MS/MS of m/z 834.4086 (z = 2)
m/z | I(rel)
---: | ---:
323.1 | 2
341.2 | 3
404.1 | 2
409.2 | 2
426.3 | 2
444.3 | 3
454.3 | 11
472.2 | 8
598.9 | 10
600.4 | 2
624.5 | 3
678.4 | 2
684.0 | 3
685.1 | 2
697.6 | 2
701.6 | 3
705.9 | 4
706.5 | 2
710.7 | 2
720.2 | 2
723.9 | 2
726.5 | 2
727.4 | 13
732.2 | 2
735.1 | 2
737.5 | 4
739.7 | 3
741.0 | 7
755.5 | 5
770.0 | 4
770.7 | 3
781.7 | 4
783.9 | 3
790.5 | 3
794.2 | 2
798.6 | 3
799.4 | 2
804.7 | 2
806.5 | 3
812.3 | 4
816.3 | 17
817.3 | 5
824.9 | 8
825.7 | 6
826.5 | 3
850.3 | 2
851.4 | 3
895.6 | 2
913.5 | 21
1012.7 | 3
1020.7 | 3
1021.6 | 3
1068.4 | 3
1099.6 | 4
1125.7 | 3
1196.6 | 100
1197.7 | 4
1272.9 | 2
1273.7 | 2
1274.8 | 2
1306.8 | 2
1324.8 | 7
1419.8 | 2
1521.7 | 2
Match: TLEGAPSVSSDGYTGVK, 99%
Modifications: none
Chemical formula: C71H114N18O28
Monoisotopic mass: 1666.8050 Da
Mass error: -1.4 ppm
Cleavages seen: 9 of 16
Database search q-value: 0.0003
Organism: Bacillus subtilis
Neutral mass: 1666.803 Da
Peak identities: 1196.6 (y(12)), 913.5 (y(9)), 727.4 (y(15)++), 454.3 (b(5)-H2O), 598.9 (y(12)++), 472.2 (b(5)), 1324.8 (y(14)), 755.5 (b(8)), 737.5 (b(8)-H2O), 1099.6 (y(11)), 1197.7 (y(12) M+1), 783.9 (y(16)++), 1012.7 (y(10)), 624.5 (y(6)), 444.3 (a(5)), 1521.7 (b(16)), 1306.8 (y(14)-H2O)

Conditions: Material from Bacillus subtilis subsp. subtilis str. 168 was analysed. Sample details: strain: 168 trp+; material: cells; extract: trypsin digest; method: LTQ Orbitrap Elite, CID. The protease used was trypsin. Fragmentation technique: CID. Fragments were measured at unit resolution, so match them within 0.5 m/z.